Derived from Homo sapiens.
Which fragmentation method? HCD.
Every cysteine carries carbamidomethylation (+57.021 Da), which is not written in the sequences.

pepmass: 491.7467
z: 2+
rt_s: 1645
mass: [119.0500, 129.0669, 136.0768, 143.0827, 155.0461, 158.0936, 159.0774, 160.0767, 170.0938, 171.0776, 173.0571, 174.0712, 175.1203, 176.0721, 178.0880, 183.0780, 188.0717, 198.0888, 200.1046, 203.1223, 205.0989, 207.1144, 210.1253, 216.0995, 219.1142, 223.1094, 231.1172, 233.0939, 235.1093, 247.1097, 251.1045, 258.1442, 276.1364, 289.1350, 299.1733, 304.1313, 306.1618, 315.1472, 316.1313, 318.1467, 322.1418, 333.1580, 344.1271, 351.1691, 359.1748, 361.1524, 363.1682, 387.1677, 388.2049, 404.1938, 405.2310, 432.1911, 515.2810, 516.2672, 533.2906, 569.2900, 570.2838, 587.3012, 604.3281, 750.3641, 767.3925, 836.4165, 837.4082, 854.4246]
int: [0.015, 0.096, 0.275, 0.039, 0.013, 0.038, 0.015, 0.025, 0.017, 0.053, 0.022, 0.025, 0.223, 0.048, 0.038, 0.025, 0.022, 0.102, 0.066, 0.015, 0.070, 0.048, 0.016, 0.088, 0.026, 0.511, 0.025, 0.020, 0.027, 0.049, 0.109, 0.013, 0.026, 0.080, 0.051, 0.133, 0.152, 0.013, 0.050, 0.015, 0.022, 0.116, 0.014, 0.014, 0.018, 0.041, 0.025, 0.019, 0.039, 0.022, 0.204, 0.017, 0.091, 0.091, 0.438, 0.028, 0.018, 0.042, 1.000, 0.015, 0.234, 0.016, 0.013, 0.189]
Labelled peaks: 175.12: y1+ | 306.16: y2+ | 405.23: y3+ | 533.29: y4+ | 604.33: y5+ | 767.39: y6+ | 854.42: y7+ | 129.07: b2+ | 216.10: b3+ | 158.09: y1-NH3+ | 289.14: y2-NH3+ | 388.20: y3-NH3+ | 515.28: y4-H2O+ | 516.27: y4-NH3+ | 587.30: y5-NH3+ | 750.36: y6-NH3+ | 836.42: y7-H2O+ | 198.09: b3-H2O+ | 361.15: b4-H2O+ | 432.19: b5-H2O+ | 159.08: int(AS) | 200.10: int(AQ) | 203.12: int(VM-CO) | 207.11: int(YA-CO) | 223.11: int(SY-CO) | 231.12: int(VM) | 233.09: int(SY-H2O) | 235.11: int(YA) | 251.10: int(SY) | 299.17: int(AQV) | 304.13: int(ASY-H2O) | 322.14: int(ASY) | 359.17: int(QVM) | 363.17: int(YAQ) | 136.08: imm(Y)
Top hit: GASYAQVMR
How sure: secure, 99%
Mods: none
Precursor error: +8.8 ppm
Residues whose order the peaks leave open: G1-A2